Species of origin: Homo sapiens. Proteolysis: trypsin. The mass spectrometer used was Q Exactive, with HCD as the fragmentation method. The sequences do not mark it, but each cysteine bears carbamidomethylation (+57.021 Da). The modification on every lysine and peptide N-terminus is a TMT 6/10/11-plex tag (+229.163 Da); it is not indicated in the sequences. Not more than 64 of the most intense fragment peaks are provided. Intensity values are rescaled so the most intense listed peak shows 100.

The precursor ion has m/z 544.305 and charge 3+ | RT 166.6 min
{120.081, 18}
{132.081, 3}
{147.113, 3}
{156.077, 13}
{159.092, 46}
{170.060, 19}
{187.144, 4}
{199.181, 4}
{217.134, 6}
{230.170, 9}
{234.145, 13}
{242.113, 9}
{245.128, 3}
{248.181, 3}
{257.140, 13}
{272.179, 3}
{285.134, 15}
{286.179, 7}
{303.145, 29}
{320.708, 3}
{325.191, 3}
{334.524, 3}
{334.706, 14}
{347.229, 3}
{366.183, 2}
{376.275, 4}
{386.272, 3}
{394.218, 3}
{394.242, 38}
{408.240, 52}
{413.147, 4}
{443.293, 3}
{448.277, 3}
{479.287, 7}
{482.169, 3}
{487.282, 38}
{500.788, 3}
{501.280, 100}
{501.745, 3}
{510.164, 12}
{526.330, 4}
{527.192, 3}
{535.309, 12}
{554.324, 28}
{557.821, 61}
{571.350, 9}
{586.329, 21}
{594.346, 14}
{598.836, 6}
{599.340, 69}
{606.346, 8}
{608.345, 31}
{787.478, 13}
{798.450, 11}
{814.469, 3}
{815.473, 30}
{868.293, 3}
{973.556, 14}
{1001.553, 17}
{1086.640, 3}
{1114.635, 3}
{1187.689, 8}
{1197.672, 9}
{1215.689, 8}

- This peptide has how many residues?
  Residue count: 11.

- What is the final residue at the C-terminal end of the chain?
  F, phenylalanine.

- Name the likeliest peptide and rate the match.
  RGQPFWLTLHF
Conf.: 99%

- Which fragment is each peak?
    120.081 immonium F
  159.092 immonium W
  217.134 int PF-CO
  230.170 intact tag
  245.128 int PF
  285.134 y2-H2O
  286.179 b3++
  303.145 y2
  334.706 b4++
  386.272 b1
  408.240 b5++
  443.293 b2
  501.280 b6++
  554.324 b3-NH3
  557.821 b7++
  571.350 b3
  599.340 b8-H2O++
  608.345 b8++
  787.478 a5
  798.450 b5-NH3
  815.473 b5
  973.556 a6
  1001.553 b6
  1086.640 a7
  1114.635 b7
  1187.689 a8
  1197.672 b8-H2O
  1215.689 b8

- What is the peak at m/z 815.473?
  m/z 815.473: b5, the first 5 residues (RGQPF), charge 1+.

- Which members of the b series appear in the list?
  b1, b2, b3, b4, b5, b6, b7 and b8.

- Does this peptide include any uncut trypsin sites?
  Total missed: 1 (after R1).

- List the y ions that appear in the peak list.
  y2.